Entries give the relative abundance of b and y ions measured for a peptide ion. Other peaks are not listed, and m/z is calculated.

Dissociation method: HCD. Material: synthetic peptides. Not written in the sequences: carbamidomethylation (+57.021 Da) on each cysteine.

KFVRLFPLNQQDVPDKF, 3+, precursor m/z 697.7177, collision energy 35
166.09 162 y1
253.63 13 y4++
276.17 40 b2
294.18 445 y2
396.25 162 b6++
409.21 135 y3
444.78 283 b7++
501.32 108 b8++
506.26 999 y4
531.34 94 b4
558.34 108 b9++
605.33 216 y5
622.37 94 b10++
644.42 81 b5
686.40 27 b11++
720.36 81 y6
743.91 121 b12++
791.49 459 b6
848.41 54 y7
888.55 13 b7
976.47 27 y8
982.03 27 y16++
1001.63 175 b8
1090.52 40 y9
1115.67 135 b9
1243.73 27 b10

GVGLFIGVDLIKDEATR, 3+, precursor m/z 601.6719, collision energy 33
157.10 320 b2
175.12 90 y1
214.12 470 b3
276.17 20 y2
327.20 110 b4
347.20 80 y3
360.19 50 y6++
416.73 30 y7++
473.27 70 y8++
474.27 70 b5
476.25 180 y4
530.79 160 y9++
580.32 110 y10++
587.36 30 b6
591.27 240 y5
608.83 999 y11++
665.37 809 y12++
719.37 450 y6
738.91 919 y13++
795.45 80 y14++
814.95 20 b16++
823.96 619 y15++
832.45 240 y7
945.54 140 y8
1060.56 290 y9
1159.63 50 y10
1216.65 370 y11
1329.74 60 y12

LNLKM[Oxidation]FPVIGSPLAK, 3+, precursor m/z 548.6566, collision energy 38
147.11 90 y1
214.65 10 y4++
218.15 370 y2
228.13 450 b2
308.68 20 b5++
331.23 60 y3
341.22 120 b3
343.22 20 y7++
382.21 50 b6++
428.29 869 y4
430.74 60 b7++
441.28 40 y9++
469.31 60 b4
480.27 20 b8++
515.32 210 y5
572.34 919 y6
616.35 160 b5
652.38 10 y12++
685.42 999 y7
763.42 529 b6
784.49 170 y8
860.47 10 b7
881.55 160 y9
959.54 80 b8
1028.61 40 y10
1175.65 10 y11

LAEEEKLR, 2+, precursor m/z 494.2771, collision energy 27
175.12 100 y1
185.13 500 b2
288.20 70 y2
314.17 100 b3
337.70 30 y5++
402.22 559 y6++
416.30 120 y3
437.74 999 y7++
443.21 60 b4
545.34 240 y4
572.26 30 b5
674.38 400 y5
700.35 20 b6
803.43 859 y6
813.44 40 b7
874.46 370 y7

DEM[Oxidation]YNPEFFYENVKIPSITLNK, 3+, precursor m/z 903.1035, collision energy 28
147.11 50 y1
245.08 130 b2
261.16 60 y2
374.24 30 y3
392.11 340 b3
475.29 60 y4
555.18 60 b4
669.22 70 b5
678.40 20 y12++
759.93 50 y13++
772.46 240 y7
833.46 100 y14++
907.00 90 y15++
971.52 40 y16++
1013.64 60 y9
1020.05 999 y17++
1077.07 230 y18++
1158.60 150 y19++
1226.75 20 y11
1232.12 20 y20++

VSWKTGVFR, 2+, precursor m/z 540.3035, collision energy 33
175.12 110 y1
187.11 100 b2
322.19 40 y2
354.21 100 y6++
421.26 20 y3
447.25 180 y7++
478.28 260 y4
490.77 420 y8++
579.32 999 y5
602.33 30 b5
707.42 599 y6
893.50 240 y7
980.53 120 y8

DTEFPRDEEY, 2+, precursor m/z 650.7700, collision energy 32
182.08 220 y1
217.08 160 b2
346.12 130 b3
404.68 10 y6++
711.29 60 y5
746.35 50 b6
808.35 999 y6
861.37 20 b7
955.42 470 y7
990.42 80 b8
1084.46 260 y8
1119.46 120 b9

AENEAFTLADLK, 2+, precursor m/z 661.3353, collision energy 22
147.11 90 y1
201.09 500 b2
260.20 170 y2
315.13 400 b3
375.22 210 y3
444.17 360 b4
446.26 270 y4
515.21 320 b5
559.34 200 y5
561.30 529 y10++
625.82 70 y11++
660.39 619 y6
662.28 160 b6
763.33 40 b7
807.46 999 y7
876.41 50 b8
878.50 859 y8
947.45 50 b9
1007.54 230 y9
1062.47 50 b10
1121.58 519 y10
1175.56 30 b11

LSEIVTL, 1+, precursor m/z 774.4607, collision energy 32
201.12 230 b2
233.15 140 y2
330.17 999 b3
443.25 370 b4
542.32 50 b5